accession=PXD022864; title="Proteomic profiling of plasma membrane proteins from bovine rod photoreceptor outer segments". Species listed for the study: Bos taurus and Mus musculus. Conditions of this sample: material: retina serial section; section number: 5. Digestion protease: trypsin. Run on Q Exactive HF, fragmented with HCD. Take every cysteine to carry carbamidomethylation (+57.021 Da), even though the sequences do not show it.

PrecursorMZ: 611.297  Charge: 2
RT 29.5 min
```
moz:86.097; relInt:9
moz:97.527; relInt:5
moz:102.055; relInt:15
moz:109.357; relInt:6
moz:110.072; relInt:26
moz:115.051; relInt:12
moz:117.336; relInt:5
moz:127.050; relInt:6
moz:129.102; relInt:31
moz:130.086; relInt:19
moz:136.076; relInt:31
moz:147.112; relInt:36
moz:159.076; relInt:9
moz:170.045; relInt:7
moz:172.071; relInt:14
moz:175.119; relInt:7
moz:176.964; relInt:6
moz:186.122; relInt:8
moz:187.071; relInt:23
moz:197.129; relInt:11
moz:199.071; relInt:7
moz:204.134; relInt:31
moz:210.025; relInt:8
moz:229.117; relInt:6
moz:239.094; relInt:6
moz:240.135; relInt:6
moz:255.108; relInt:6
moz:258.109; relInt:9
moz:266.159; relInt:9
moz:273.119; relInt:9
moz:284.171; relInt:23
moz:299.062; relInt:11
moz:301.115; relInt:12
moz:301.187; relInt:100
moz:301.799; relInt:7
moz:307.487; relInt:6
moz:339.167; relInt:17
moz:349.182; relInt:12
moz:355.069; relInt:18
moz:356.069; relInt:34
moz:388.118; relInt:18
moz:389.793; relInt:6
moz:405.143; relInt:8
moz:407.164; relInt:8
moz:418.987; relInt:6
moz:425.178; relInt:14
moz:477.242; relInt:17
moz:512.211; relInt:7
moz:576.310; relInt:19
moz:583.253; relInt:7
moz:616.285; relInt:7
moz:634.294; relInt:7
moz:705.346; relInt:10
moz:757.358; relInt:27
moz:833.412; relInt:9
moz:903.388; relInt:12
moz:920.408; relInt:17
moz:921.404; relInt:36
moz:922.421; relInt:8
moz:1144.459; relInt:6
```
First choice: (-17.03)-QINASHTADPGK [highly likely]
Modifications: cyclisation to pyroglutamate on the N-terminus | Formula: C51H80N16O19 | Intensity explained: 44% | Cleavages seen: 5 of 11
Peaks accounted for: {"y1": 147.112, "y2": 204.134, "y3": 301.187, "b3": 339.167, "b6": 634.294, "b9": 921.404, "y1-H2O": 129.102, "y1-NH3": 130.086, "y2-H2O": 186.122, "b6-H2O": 616.285, "b9-H2O": 903.388, "a2": 197.129, "int(NAS-H2O)": 255.108, "int(NAS)": 273.119, "int(HTAD)": 425.178, "immonium L/I": 86.097, "immonium H": 110.072}